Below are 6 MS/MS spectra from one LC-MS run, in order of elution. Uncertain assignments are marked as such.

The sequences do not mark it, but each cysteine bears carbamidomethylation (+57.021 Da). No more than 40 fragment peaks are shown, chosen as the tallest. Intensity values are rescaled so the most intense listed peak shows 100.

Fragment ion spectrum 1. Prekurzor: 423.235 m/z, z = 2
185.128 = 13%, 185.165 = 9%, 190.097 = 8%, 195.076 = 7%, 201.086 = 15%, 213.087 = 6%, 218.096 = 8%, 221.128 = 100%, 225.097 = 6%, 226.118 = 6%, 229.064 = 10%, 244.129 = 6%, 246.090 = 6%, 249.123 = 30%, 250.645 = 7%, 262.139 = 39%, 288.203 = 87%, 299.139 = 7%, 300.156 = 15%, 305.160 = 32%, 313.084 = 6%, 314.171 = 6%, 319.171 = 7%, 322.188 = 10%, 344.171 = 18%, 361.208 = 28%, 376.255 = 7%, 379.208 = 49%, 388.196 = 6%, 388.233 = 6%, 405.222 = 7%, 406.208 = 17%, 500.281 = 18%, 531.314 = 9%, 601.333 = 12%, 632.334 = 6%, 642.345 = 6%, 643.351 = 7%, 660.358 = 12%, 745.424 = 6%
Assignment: no reliable match

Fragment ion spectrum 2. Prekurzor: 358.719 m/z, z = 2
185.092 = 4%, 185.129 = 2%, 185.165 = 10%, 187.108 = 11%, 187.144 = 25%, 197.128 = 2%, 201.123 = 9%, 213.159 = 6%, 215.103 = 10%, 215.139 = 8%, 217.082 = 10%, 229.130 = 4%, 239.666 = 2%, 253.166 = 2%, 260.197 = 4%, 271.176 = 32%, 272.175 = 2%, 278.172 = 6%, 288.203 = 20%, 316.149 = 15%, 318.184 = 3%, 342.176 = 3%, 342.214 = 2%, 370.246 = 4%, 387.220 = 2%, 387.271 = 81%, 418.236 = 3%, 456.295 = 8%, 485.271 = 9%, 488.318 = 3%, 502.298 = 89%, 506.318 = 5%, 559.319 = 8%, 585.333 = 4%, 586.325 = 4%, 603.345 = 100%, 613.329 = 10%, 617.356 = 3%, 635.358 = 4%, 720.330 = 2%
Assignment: unassigned

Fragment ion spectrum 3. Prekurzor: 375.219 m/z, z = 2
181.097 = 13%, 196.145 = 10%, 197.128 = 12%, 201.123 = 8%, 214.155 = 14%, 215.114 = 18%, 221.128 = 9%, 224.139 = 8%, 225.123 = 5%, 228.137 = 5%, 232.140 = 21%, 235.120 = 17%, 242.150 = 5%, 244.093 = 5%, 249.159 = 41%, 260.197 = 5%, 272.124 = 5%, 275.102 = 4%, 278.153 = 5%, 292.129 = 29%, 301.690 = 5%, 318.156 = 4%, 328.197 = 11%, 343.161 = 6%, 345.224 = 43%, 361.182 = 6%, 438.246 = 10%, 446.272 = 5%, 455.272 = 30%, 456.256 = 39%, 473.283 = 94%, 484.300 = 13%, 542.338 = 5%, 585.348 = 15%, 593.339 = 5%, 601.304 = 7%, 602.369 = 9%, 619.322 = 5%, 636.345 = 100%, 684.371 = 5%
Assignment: none found

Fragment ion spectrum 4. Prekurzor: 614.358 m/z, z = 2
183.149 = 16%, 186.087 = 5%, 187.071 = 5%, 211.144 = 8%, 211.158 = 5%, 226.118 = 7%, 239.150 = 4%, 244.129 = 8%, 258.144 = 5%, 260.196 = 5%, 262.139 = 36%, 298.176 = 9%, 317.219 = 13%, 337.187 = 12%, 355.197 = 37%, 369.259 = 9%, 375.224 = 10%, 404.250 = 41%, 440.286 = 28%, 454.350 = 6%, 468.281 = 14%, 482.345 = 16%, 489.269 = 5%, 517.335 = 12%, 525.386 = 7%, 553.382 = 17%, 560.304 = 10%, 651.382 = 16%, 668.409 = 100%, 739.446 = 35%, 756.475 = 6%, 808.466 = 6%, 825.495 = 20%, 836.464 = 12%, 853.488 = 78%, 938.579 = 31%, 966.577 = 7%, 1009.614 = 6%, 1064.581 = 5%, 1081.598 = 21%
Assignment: RVILADANLDK
How sure: 99%
Other possibilities: nothing close
Assigned peaks:
183.149 = 16% ?, 186.087 = 5% internal-AN, 187.071 = 5% internal-AD, 211.144 = 8% ?, 211.158 = 5% ?, 226.118 = 7% ?, 239.150 = 4% b2-NH3, 244.129 = 8% y2-H2O, 258.144 = 5% ?, 260.196 = 5% ?, 262.139 = 36% y2, 298.176 = 9% ?, 317.219 = 13% ?, 337.187 = 12% ?, 355.197 = 37% ?, 369.259 = 9% b3, 375.224 = 10% y3, 404.250 = 41% ?, 440.286 = 28% ?, 454.350 = 6% a4, 468.281 = 14% ?, 482.345 = 16% b4, 489.269 = 5% y4, 517.335 = 12% ?, 525.386 = 7% a5, 553.382 = 17% b5, 560.304 = 10% y5, 651.382 = 16% b6-NH3, 668.409 = 100% b6, 739.446 = 35% b7, 756.475 = 6% ?, 808.466 = 6% ?, 825.495 = 20% a8, 836.464 = 12% b8-NH3, 853.488 = 78% b8, 938.579 = 31% a9, 966.577 = 7% b9, 1009.614 = 6% ?, 1064.581 = 5% b10-NH3, 1081.598 = 21% b10

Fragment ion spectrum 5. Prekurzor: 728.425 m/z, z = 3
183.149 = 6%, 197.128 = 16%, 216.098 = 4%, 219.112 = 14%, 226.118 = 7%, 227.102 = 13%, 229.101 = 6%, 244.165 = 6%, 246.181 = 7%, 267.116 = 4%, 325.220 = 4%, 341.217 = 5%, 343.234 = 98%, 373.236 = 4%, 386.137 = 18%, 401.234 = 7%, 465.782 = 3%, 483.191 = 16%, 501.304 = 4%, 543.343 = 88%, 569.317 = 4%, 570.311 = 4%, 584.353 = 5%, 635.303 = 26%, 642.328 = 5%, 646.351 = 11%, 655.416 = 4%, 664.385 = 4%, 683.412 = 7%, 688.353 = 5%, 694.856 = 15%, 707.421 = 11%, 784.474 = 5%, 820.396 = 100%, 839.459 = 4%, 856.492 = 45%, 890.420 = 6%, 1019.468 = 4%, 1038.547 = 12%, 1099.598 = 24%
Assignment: LRSNLVTLSDKVPLSQQGVK selected as M+1
How sure: 90%
Other possibilities: nothing close
Assigned peaks:
183.149 = 6% ?, 197.128 = 16% ?, 216.098 = 4% ?, 219.112 = 14% ?, 226.118 = 7% ?, 227.102 = 13% ?, 229.101 = 6% ?, 244.165 = 6% ?, 246.181 = 7% y2, 267.116 = 4% ?, 325.220 = 4% ?, 341.217 = 5% ?, 343.234 = 98% ?, 373.236 = 4% ?, 386.137 = 18% ?, 401.234 = 7% ?, 465.782 = 3% ?, 483.191 = 16% ?, 501.304 = 4% ?, 543.343 = 88% ?, 569.317 = 4% ?, 570.311 = 4% ?, 584.353 = 5% b5, 635.303 = 26% ?, 642.328 = 5% ?, 646.351 = 11% y6, 655.416 = 4% ?, 664.385 = 4% ?, 683.412 = 7% b6, 688.353 = 5% ?, 694.856 = 15% ?, 707.421 = 11% ?, 784.474 = 5% b7, 820.396 = 100% ?, 839.459 = 4% y8-NH3, 856.492 = 45% y8, 890.420 = 6% ?, 1019.468 = 4% ?, 1038.547 = 12% ?, 1099.598 = 24% b10

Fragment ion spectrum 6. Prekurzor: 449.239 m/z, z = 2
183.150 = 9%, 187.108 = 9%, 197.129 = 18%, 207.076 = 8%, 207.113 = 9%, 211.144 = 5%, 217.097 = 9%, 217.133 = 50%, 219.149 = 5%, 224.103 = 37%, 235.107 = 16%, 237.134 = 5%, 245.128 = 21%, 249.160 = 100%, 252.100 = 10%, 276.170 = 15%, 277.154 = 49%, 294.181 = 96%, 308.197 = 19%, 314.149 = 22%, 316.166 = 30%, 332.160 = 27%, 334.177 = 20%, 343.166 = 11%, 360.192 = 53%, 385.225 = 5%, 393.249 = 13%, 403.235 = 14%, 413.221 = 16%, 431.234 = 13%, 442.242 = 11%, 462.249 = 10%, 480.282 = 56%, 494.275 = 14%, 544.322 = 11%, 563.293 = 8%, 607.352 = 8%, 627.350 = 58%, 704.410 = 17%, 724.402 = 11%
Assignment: none found

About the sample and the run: The protein sample was treated with trypsin for digestion. Fragmentation was carried out by HCD, with Q Exactive as the instrument.